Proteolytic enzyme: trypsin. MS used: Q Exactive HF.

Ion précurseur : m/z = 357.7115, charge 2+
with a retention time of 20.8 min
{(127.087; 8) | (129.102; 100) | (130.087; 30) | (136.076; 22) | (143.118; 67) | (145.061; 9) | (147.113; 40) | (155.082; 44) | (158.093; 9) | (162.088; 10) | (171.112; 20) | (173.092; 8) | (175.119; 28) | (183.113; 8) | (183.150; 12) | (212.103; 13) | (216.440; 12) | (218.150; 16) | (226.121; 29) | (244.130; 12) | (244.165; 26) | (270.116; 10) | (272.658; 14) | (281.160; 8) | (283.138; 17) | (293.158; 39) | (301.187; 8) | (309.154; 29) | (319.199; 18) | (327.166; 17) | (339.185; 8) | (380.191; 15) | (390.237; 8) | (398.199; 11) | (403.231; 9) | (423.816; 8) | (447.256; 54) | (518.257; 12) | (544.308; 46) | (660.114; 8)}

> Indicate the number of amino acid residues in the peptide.
It contains 8 residues.

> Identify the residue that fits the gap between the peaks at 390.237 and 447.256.
Observed difference: 57.019. Matching residue: glycine (G). Residue mass: 57.021.

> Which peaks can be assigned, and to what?
y1-H2O	129.102
y1-NH3	130.087
a2	143.118
y1	147.113
b2	171.112
y2	218.150
int(ATA)	244.130
y6++	272.658
y3-H2O	301.187
y3	319.199
int(PGAT)	327.166
y4	390.237
y5	447.256
y6	544.308

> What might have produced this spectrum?
1) AVPGATAK | 0.99

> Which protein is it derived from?
Endo-chitosanase (ALT_7454, A0AAN4TDR5, Aspergillus lentulus), residues 205 to 212.